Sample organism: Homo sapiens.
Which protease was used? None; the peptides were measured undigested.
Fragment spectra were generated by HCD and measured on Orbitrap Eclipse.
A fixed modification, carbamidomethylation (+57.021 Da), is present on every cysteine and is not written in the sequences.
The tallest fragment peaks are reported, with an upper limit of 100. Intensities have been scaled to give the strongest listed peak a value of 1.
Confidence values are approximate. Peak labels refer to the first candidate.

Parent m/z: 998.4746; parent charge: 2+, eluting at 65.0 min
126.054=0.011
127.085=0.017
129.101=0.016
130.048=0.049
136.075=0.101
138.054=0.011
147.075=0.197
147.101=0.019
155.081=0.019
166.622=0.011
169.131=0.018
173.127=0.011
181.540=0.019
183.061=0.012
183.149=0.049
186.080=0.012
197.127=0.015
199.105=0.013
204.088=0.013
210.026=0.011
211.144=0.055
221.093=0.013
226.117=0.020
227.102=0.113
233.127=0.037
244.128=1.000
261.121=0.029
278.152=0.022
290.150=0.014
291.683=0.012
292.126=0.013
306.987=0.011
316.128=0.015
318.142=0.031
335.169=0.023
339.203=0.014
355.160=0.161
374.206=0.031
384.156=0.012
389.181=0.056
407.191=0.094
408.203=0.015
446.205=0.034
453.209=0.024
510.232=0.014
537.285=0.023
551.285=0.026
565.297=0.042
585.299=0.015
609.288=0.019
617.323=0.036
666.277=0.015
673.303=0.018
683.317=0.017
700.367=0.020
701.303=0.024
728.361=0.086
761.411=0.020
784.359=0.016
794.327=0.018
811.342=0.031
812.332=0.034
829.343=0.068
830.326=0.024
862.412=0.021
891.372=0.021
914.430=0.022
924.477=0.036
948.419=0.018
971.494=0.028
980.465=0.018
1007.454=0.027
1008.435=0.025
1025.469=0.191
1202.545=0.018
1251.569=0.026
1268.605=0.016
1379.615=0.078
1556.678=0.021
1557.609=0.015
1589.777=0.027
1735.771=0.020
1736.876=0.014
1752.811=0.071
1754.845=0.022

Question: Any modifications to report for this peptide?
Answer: No, nothing to report.

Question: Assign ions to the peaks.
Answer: y_1 +Q (147.08), y_2 +P (244.13), y_3 +Y (407.19), y_5 +PL (617.32), y_8 +PEQ (971.49), b_2 +YG (221.09), b_3 +Y (384.16), b_6 +GPY (701.30), b_7 +Q (829.34), b_9 +PV (1025.47), b_11 +PE (1251.57), b_12 +Q (1379.62), b_14 +PL (1589.78), b_15 +Y (1752.81), y_1-NH3 (130.05), y_2-H2O (226.12), y_2-NH3 (227.10), y_3-H2O (389.18), y_6-NH3 (728.36), b_7-H2O (811.34), b_7-NH3 (812.33), b_9-H2O (1007.45), b_9-NH3 (1008.44), b_15-NH3 (1735.77), GP-CO internal (127.09), GP internal (155.08), PV-CO internal (169.13), PL-CO internal (183.15), PV internal (197.13), PL internal (211.14), PY-CO internal (233.13), PY internal (261.12), YQ internal (292.13), YGP internal (318.14), QPL internal (339.20), PEQ internal (355.16), PLY internal (374.21), GPYQ internal (446.21), PVPEQ internal (551.29), PEQPL internal (565.30), PYQPV internal (585.30), imm Y (136.08)

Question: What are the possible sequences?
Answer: YGYGPYQPVPEQPLYPQ
How sure: high, 99%

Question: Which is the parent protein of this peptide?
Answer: Statherin (STATH, P02808), residues 35 to 51.

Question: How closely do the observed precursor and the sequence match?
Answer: m/z (calc) = 998.4780; error = -3.4 ppm.

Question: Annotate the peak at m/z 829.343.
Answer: Peak m/z 829.343 -> b_7: the first 7 residues (YGYGPYQ), charge 1+.

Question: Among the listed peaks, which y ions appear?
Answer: y1, y2, y3, y5 and y8.